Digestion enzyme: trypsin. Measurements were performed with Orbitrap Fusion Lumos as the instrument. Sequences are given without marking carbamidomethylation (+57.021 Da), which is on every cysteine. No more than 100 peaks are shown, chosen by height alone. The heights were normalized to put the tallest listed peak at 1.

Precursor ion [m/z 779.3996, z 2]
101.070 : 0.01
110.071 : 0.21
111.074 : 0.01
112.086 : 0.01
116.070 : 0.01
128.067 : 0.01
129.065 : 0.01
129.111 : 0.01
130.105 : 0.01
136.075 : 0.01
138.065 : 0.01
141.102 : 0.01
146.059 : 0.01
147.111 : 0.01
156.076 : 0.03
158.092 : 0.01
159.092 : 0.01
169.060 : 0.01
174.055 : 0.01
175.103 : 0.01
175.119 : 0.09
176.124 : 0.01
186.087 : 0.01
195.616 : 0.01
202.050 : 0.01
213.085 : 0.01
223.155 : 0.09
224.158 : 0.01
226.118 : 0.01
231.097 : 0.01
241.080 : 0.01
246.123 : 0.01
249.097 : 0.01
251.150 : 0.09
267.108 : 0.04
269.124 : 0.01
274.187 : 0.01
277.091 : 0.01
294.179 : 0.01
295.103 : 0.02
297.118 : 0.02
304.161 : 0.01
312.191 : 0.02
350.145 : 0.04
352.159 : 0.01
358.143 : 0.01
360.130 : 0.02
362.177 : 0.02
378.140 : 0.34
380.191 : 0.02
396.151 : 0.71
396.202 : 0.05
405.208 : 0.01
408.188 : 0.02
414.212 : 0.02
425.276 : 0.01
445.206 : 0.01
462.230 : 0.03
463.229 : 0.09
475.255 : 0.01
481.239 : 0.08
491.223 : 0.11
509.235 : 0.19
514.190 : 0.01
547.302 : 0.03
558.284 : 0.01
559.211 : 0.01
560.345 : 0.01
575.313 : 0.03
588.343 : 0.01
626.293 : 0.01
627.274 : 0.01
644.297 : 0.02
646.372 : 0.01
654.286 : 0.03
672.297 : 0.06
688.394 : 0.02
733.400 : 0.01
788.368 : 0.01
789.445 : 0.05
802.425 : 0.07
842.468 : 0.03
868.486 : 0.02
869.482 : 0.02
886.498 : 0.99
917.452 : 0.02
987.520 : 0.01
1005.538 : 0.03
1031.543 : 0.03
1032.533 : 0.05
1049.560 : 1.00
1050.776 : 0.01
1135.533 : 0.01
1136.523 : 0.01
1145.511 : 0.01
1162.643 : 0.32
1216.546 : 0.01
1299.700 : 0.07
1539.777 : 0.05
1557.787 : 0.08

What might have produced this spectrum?
EEHIYPTIIGTER
ID confidence: 0.99

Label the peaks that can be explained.
y_1: 175.119
y_2: 304.161
y_3: 405.208
y_4: 462.230
y_5: 575.313
y_6: 688.394
y_7: 789.445
y_8: 886.498
y_9: 1049.560
y_10: 1162.643
y_11: 1299.700
b_3: 396.151
b_4: 509.235
b_5: 672.297
y_1-NH3: 158.092
y_4-NH3: 445.206
y_5-NH3: 558.284
y_8-H2O: 868.486
y_9-H2O: 1031.543
y_9-NH3: 1032.533
b_2-H2O: 241.080
b_3-H2O: 378.140
b_4-H2O: 491.223
b_5-H2O: 654.286
a_2: 231.097
a_4: 481.239
parent: 1557.787
int(HI-CO): 223.155
int(EH-H2O): 249.097
int(HI): 251.150
int(EH): 267.108
int(PTI-H2O): 294.179
int(PTI): 312.191
int(EHI): 380.191
int(HIY): 414.212
int(PTII): 425.276
int(IYPT): 475.255
immonium H: 110.071
immonium R-NH3: 112.086
immonium Y: 136.075
immonium H 13C: 111.074
y_1 13C: 176.124
int(HI-CO) 13C: 224.158

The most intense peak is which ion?
Peak at m/z 1049.560, assigned y_9: the last 9 residues (YPTIIGTER), charge 1+.